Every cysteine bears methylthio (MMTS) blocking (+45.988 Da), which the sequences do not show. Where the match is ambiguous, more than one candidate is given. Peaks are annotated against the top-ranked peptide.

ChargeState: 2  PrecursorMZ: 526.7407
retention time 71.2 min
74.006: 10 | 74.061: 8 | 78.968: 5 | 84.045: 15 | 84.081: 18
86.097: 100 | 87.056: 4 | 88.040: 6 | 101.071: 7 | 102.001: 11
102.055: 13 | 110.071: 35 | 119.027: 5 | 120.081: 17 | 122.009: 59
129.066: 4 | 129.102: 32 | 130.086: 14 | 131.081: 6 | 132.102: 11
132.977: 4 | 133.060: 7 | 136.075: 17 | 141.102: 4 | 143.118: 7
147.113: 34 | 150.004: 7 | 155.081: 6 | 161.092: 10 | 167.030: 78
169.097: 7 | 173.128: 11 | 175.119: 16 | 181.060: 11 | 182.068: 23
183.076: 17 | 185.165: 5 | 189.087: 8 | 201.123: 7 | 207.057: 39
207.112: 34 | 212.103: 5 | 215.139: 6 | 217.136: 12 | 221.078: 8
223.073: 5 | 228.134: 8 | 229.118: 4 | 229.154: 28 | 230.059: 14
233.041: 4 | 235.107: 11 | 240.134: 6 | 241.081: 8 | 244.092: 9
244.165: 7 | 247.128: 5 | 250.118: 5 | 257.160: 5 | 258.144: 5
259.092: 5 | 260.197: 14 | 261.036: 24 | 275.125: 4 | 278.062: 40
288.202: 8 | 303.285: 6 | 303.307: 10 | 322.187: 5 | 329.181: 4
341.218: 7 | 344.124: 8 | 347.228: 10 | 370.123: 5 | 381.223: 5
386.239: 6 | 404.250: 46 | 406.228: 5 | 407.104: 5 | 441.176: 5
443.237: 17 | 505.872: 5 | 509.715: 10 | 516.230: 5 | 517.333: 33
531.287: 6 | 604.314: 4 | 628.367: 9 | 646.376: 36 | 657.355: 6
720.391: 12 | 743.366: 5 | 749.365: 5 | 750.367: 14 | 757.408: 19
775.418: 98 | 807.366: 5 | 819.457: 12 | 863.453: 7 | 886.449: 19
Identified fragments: 86.097 is imm L/I, 775.418 is y_7, 122.009 is a_1, 404.250 is y_4, 278.062 is b_2, 646.376 is y_6, 147.113 is y_1, 517.333 is y_5, 129.102 is y_1-18, 261.036 is b_2-17, 886.449 is y_8-17, 757.408 is y_7-18, 84.081 is imm K-17, 443.237 is y_8-18^2+, 84.045 is imm E-18, 260.197 is y_2, 130.086 is y_1-17, 102.055 is imm E, 173.128 is internal-SL-28, 347.228 is y_3, 628.367 is y_6-18, 241.081 is internal-EE-18, 101.071 is imm Q, 201.123 is internal-SL, 240.134 is internal-LGS-18, 386.239 is y_4-18, 258.144 is internal-LGS, 407.104 is b_3, 259.092 is internal-EE
First choice: CQEELGSLK (prob. 99%)
Elemental formula: C42H73N11O16S2 | Mass error: -0.9 ppm | Matched intensity: 49% | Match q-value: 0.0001 | Neutral mass: 1051.467 Da | Order taken from the database: C1-Q2

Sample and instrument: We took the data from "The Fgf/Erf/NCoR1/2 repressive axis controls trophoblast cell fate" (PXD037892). The biological source of the sample is Mus musculus. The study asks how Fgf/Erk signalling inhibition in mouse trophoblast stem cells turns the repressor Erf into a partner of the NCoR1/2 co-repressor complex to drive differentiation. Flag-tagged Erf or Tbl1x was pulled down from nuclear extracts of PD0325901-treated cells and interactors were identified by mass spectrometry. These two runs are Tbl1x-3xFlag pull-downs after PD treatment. Conditions of this sample: strain: TSGFP trophoblast stem cell line; material: trophoblast stem cells; genotype: Tbl1x-3xFlag overexpression; treatment: PD0325901; dose: 3 µM; extract: anti-FLAG co-immunoprecipitation of nuclear extract, on-bead digest; method: Q Exactive HF. Protease for the digest: trypsin. The data were collected using HCD fragmentation.